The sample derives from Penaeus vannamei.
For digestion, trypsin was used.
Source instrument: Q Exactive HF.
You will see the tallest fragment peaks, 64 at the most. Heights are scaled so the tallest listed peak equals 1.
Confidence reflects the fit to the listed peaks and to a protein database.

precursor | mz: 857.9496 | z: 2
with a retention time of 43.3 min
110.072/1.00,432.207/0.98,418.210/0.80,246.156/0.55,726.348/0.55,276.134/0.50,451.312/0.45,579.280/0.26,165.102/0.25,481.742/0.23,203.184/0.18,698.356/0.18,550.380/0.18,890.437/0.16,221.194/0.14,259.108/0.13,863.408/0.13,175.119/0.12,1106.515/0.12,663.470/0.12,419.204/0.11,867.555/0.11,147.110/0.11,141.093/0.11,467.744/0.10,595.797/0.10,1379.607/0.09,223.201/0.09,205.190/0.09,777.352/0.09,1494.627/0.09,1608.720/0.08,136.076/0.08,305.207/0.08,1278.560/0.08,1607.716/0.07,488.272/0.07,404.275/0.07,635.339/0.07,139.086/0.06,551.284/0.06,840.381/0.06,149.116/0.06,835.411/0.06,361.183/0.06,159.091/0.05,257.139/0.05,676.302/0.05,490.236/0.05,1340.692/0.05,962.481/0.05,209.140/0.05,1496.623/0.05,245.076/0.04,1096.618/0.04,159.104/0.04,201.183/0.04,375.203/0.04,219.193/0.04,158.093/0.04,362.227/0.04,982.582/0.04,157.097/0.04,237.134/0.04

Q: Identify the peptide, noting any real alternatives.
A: FQVDENDGFLVK[iTRAQ8plex]
Est. probability: 0.99

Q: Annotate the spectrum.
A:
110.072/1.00 [?],432.207/0.98 [?],418.210/0.80 [?],246.156/0.55 [?],726.348/0.55 [?],276.134/0.50 [b2],451.312/0.45 [y1],579.280/0.26 [?],165.102/0.25 [?],481.742/0.23 [?],203.184/0.18 [?],698.356/0.18 [?],550.380/0.18 [y2],890.437/0.16 [?],221.194/0.14 [?],259.108/0.13 [b2-NH3],863.408/0.13 [?],175.119/0.12 [?],1106.515/0.12 [?],663.470/0.12 [y3],419.204/0.11 [?],867.555/0.11 [y5],147.110/0.11 [?],141.093/0.11 [?],467.744/0.10 [?],595.797/0.10 [?],1379.607/0.09 [?],223.201/0.09 [?],205.190/0.09 [?],777.352/0.09 [?],1494.627/0.09 [?],1608.720/0.08 [?],136.076/0.08 [?],305.207/0.08 [?],1278.560/0.08 [?],1607.716/0.07 [?],488.272/0.07 [?],404.275/0.07 [?],635.339/0.07 [?],139.086/0.06 [?],551.284/0.06 [?],840.381/0.06 [?],149.116/0.06 [?],835.411/0.06 [?],361.183/0.06 [?],159.091/0.05 [?],257.139/0.05 [?],676.302/0.05 [?],490.236/0.05 [b4],1340.692/0.05 [y9],962.481/0.05 [?],209.140/0.05 [?],1496.623/0.05 [?],245.076/0.04 [?],1096.618/0.04 [y7],159.104/0.04 [?],201.183/0.04 [?],375.203/0.04 [b3],219.193/0.04 [?],158.093/0.04 [?],362.227/0.04 [?],982.582/0.04 [y6],157.097/0.04 [?],237.134/0.04 [?]

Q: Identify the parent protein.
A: Xanthine dehydrogenase (C7M84_013571, A0A3R7NW33), residues 434 to 445.

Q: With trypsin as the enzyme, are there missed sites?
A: Missed cleavages: none.

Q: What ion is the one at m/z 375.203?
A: The signal at m/z 375.203 corresponds to b3, namely the first 3 residues (FQV), charge 1+.